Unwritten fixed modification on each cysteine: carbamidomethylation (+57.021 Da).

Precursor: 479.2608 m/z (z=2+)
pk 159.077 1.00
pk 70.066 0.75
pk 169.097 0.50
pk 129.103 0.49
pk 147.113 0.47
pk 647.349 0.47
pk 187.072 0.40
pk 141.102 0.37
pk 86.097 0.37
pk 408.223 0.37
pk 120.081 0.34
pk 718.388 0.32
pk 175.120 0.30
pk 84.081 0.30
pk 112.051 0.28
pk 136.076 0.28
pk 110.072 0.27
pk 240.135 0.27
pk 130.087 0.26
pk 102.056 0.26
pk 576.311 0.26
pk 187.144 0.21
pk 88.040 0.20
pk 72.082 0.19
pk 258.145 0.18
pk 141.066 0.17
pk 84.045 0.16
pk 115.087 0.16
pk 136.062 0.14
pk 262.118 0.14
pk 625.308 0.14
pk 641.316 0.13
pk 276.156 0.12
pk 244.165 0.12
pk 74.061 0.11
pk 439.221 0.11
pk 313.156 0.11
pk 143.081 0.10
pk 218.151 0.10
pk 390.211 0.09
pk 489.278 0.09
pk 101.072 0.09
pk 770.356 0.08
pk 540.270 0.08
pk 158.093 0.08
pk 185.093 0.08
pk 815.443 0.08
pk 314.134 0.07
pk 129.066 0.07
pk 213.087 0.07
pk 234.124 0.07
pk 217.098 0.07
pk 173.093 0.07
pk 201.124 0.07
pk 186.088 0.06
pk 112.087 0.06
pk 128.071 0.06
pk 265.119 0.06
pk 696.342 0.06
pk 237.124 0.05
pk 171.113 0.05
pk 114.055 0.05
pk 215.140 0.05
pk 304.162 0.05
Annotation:
70.066  P immonium
74.061  T immonium
112.087  R-NH3 immonium
115.087  a2
143.081  b2
158.093  y1-NH3
175.120  y1
240.135  b3
408.223  y9^2
489.278  y5
576.311  y6
647.349  y7
718.388  y8
815.443  y9
Peptide: AAPAASTAAAR (confident, 99%)
Formula: C39H68N14O14
Calculated mass: 956.5039 Da
Precursor error: +3.2 ppm
Matched intensity: 27%
Source protein: Ribosome-binding protein 1 (tcc-1, Q9GRZ9)
Protein positions: 622-632
Species: Caenorhabditis elegans
Termini: one end was not made by the enzyme

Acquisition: Organisms in this study: Caenorhabditis elegans and Homo sapiens. Digestion enzyme: trypsin. Precursors were fragmented using HCD; instrument: Q Exactive HF.